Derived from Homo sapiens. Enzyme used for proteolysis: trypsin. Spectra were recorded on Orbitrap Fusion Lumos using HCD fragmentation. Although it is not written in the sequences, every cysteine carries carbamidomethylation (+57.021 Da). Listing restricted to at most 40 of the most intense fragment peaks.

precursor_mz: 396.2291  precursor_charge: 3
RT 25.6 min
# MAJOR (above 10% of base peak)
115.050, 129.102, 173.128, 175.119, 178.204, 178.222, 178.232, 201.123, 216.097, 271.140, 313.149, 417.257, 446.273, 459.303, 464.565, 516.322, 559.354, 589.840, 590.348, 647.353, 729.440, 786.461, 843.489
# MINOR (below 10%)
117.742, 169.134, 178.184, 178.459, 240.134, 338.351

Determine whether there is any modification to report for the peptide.
Yes. To report: a diglycine remnant of ubiquitin on K8.

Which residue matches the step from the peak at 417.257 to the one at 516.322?
Measured gap 99.065 versus residue mass 99.068: a match to valine (V).

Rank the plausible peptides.
SQKPVMVK[+114.0429]R, high

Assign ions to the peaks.
175.119 is y1, 216.097 is b2, 417.257 is y2, 516.322 is y3, 843.489 is y6

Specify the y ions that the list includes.
y1, y2, y3 and y6.

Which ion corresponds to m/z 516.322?
Identity of m/z 516.322: y3 - the last 3 residues (VKR), charge 1+.